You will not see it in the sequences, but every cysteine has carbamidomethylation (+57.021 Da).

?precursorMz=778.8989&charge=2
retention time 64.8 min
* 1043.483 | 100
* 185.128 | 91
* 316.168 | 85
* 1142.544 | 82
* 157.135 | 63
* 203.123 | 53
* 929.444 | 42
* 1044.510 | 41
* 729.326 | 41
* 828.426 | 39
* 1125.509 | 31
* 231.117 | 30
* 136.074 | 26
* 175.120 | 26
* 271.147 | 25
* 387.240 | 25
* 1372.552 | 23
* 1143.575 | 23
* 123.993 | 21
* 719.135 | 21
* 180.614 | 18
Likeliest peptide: AIMVVNTVNYYNR 0.99
Chemical formula: C69H109N19O20S
Precursor mass error: +1.0 ppm
Source protein: Cell wall-associated serine protease PrtA (prtA, A0A0H2ZRA8)
Protein positions: 538-550
Measured neutral mass: 1555.783 Da
Order taken from the database: A1-I2, T7-V8, N9-N12
Fragment matches: 136.07 -> immonium Y | 157.14 -> a2 | 175.12 -> y1 | 185.13 -> b2 | 231.12 -> internal MV | 316.17 -> b3 | 729.33 -> y5 | 929.44 -> y7 | 1043.48 -> y8 | 1142.54 -> y9

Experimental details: Species in the dataset: Streptococcus pneumoniae TIGR4 and Streptococcus pneumoniae D39. Enzyme used for proteolysis: trypsin. Run on Q Exactive HF.